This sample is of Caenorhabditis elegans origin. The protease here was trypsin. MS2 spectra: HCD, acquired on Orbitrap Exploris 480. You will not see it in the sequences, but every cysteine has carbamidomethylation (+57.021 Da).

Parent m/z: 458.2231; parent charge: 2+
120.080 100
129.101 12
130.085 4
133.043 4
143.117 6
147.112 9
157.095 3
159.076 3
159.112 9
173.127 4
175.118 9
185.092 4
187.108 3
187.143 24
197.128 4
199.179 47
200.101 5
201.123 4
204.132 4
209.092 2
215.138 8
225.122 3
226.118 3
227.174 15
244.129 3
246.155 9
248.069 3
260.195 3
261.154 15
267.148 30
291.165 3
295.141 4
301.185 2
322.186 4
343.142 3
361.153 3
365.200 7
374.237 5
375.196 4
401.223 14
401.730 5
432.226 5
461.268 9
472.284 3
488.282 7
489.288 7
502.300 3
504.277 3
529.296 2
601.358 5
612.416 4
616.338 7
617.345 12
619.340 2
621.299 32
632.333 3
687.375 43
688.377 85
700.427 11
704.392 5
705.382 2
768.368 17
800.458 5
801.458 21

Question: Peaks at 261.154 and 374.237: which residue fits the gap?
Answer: Spacing 113.083 -> leucine or isoleucine (L/I), residue mass 113.084.

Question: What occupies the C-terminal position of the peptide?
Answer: Lysine (K)

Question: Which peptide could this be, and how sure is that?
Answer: {"FFCSINK": "very high, 99%"}

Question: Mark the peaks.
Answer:
m/z 120.080: imm F
m/z 621.299: y5+
m/z 267.148: a2+
m/z 768.368: y6+
m/z 261.154: y2+
m/z 129.101: y1-H2O+
m/z 147.112: y1+
m/z 461.268: y4+
m/z 374.237: y3+
m/z 133.043: imm C(cam)
m/z 130.085: y1-NH3+
m/z 295.141: b2+
m/z 343.142: internal CSI-H2O
m/z 244.129: y2-NH3+
m/z 361.153: internal CSI